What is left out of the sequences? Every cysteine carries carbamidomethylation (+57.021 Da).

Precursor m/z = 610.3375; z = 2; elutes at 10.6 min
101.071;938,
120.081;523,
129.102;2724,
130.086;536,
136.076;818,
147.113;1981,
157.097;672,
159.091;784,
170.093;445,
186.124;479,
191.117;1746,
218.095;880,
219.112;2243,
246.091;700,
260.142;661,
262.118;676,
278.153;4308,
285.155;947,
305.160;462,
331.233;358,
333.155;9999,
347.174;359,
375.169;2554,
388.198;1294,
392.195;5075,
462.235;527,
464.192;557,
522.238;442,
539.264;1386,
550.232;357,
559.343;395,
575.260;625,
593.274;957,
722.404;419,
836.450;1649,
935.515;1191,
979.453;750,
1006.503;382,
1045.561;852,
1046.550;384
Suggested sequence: GVQVNYDLALK (0.99)
Modified residues: none
Chemical formula: C55H90N14O17
Theoretical neutral mass: 1218.6608 Da
Precursor error: -0.3 ppm
Explained intensity: 26%
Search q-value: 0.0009
Order not fixed by the main ion series: G1-V2, D7-L8, A9-L10
Fragment matches:
- imm(Q), 101.071
- a2, 129.102
- y1-NH3, 130.086
- imm(Y), 136.076
- y1, 147.113
- b2, 157.097
- b3, 285.155
- y3, 331.233
- y5, 559.343
- y6, 722.404
- y7, 836.450
- y8, 935.515
- y9-H2O, 1045.561
- y9-NH3, 1046.550

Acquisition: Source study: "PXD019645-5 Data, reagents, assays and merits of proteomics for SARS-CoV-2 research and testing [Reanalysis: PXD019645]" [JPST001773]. Digestion protease: trypsin. Source instrument: Orbitrap Fusion Lumos.